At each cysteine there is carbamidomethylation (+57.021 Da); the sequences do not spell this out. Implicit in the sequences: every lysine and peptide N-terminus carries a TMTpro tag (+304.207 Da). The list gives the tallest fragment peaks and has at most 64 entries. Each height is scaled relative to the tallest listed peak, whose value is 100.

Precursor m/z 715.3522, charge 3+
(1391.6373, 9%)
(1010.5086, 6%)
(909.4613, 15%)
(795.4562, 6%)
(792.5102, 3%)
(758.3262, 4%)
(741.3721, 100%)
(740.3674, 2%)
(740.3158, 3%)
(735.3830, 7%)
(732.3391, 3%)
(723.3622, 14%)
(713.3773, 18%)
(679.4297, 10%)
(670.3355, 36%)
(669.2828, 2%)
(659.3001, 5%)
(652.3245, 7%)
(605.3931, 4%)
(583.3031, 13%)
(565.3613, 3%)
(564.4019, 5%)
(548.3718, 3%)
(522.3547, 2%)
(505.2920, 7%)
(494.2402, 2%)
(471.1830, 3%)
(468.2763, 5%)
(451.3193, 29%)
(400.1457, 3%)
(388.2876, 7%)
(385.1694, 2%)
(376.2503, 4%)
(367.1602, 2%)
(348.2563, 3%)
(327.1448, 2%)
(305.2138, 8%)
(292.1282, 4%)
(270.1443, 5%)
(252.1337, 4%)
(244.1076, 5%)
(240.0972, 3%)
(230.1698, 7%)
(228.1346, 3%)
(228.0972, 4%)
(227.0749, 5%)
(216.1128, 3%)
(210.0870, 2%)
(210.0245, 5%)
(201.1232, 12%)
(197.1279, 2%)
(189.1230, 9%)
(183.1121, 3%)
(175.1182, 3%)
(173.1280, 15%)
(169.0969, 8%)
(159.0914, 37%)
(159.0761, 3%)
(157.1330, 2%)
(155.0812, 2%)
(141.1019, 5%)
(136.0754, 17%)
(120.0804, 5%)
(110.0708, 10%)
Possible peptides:
* YDSAPATDGSGTALGWTVA (probable)
PTMs: only the fixed ones
Elemental formula: C88[13C]7H143N21[15N]2O33
Share of listed intensity explained: 64%
Cleavages seen: 7 of 18
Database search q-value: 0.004
Species: Streptomyces avidinii
Specificity: one end was not made by the enzyme
Order taken from the database: P5-A6, D8-T17, V18-A19
Ion assignments:
- 136.0754: immonium Y
- 141.1019: internal AP-28
- 159.0761: internal SA
- 159.0914: immonium W
- 169.0969: internal AP
- 173.1280: internal TV-28
- 183.1121: internal TV-18
- 189.1230: y2
- 201.1232: internal TV
- 216.1128: internal GW-28
- 244.1076: internal GW
- 252.1337: internal PAT-18
- 270.1443: internal PAT
- 305.2138: intact tag
- 385.1694: internal PATD
- 468.2763: b1
- 583.3031: b2
- 652.3245: b3-18
- 670.3355: b3
- 713.3773: a4
- 723.3622: b4-18
- 741.3721: b4
- 909.4613: b6
- 1010.5086: b7

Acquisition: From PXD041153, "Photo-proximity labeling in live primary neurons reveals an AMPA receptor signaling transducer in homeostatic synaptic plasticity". Sample source (organism): Rattus norvegicus. Conditions of this sample: material: primary neurons. The proteins were cleaved with trypsin. Instrument used: Orbitrap Exploris 480. Fragment m/z values are singly charged equivalents where a charge could be assigned, and as recorded otherwise.